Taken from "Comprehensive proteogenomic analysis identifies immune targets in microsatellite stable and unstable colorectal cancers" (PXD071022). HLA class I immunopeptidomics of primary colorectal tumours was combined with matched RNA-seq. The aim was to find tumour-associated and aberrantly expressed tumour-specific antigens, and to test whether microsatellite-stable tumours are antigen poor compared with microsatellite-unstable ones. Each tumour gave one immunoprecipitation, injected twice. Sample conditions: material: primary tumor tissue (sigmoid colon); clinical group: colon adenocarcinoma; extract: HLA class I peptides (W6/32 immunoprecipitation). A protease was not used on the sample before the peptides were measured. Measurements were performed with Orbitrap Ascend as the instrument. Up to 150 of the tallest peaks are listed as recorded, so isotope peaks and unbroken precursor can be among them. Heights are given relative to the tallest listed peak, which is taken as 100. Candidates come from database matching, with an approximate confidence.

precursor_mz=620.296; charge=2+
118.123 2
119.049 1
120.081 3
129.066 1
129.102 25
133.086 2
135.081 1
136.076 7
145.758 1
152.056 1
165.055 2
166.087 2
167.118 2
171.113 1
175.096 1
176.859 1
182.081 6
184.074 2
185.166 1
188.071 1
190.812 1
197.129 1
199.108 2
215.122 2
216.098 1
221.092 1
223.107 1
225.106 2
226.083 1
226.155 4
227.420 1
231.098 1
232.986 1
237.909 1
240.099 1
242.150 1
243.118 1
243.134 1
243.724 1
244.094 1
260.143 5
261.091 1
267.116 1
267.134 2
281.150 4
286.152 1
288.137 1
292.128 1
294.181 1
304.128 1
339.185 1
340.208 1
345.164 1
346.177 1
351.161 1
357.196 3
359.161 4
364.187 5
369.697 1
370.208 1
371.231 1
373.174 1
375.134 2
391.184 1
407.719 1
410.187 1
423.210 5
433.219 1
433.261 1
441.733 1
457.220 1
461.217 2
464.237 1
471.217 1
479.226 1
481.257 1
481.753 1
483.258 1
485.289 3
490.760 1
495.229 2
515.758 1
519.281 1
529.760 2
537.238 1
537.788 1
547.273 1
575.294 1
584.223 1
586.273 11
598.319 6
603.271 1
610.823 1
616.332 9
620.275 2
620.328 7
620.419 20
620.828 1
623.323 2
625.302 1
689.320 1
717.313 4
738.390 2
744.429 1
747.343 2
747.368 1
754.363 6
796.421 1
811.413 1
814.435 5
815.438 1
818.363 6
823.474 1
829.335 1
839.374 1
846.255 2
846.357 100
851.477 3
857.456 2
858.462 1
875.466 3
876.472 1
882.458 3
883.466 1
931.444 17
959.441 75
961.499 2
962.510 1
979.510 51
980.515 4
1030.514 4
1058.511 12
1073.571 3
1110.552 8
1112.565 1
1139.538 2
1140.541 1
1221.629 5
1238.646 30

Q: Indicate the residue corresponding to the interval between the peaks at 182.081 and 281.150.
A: The residue mass of valine (V) is 99.068, which matches the gap of 99.069.

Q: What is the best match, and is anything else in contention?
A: REHYMELVY
Confidence in the match: 0.99

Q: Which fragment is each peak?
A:
- b_6, 846.36
- b_7, 959.44
- a_7, 931.44
- b_8, 1058.51
- b_4, 586.27
- Y immonium, 136.08
- a_6, 818.36
- y_1, 182.08
- b_3, 423.21
- b_5, 717.31
- y_2, 281.15
- b_5^2, 359.16
- a_8, 1030.51
- b_8^2, 529.76
- internal EL, 243.13
- b_6-NH3, 829.34
- b_7-H2O^2, 471.22
- a_5, 689.32
- internal ME, 261.09
- internal YMEL, 537.24
- b_2, 286.15
Likely also present: KMPKMKMPTF, 2+, precursor 619.83. Ions: y_1 166.09, b_2 260.14, y_2 267.13, b_3 357.20, y_3 364.19, b_4 485.29, y_4 495.23, b_5 616.33, y_5 623.32, b_6 744.43, y_6 754.36, b_7 875.47, y_7 882.46, y_8 979.51, b_9 1073.57, y_9 1110.55